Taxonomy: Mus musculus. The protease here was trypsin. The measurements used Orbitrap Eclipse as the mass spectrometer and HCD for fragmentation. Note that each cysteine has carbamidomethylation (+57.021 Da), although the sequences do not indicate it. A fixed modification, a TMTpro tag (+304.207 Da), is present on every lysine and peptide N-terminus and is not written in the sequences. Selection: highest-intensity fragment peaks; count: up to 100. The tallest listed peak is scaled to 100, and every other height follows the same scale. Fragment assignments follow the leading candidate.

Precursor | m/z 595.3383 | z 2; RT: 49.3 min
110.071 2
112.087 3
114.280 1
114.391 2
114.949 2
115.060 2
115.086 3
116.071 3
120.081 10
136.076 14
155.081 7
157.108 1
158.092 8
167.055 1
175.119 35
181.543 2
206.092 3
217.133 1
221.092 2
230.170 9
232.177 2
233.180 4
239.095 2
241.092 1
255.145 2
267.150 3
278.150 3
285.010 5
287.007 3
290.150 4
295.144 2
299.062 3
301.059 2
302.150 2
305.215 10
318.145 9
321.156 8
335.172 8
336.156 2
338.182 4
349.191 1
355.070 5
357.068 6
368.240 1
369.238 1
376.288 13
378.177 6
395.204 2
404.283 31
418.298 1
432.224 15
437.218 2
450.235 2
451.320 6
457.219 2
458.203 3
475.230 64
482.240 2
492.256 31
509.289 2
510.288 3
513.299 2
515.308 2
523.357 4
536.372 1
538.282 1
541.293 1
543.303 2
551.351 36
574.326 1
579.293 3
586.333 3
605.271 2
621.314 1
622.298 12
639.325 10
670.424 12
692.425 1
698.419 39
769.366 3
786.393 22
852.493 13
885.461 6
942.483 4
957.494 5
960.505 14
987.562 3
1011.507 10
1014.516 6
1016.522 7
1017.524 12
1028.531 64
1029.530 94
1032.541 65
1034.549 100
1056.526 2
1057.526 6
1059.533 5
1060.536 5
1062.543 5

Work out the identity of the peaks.
475.230 -> y4-NH3 | 698.419 -> b3 | 551.351 -> b2 | 175.119 -> y1 | 492.256 -> y4 | 404.283 -> b1 | 786.393 -> y6 | 136.076 -> Imm-Y | 376.288 -> a1 | 852.493 -> b5 | 622.298 -> y5-NH3 | 670.424 -> a3 | 305.215 -> cleaved tag | 639.325 -> y5 | 120.081 -> Imm-F | 318.145 -> int. PGY | 321.156 -> y2-NH3 | 158.092 -> y1-NH3 | 378.177 -> y3-NH3 | 338.182 -> y2 | 523.357 -> a2 | 769.366 -> y6-NH3 | 112.087 -> Imm-R-NH3 | 586.333 -> precursor-H2O++ | 395.204 -> y3 | 302.150 -> int. FPG | 157.108 -> y1-H2O

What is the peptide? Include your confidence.
VFFPGYR (99%)

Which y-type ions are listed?
y1, y2, y3, y4, y5 and y6.

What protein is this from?
Plexin-B1 (Plxnb1, Q8CJH3), residues 1559 to 1565.

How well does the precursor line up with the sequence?
theoretical_mz=595.3381; error=+0.4 ppm.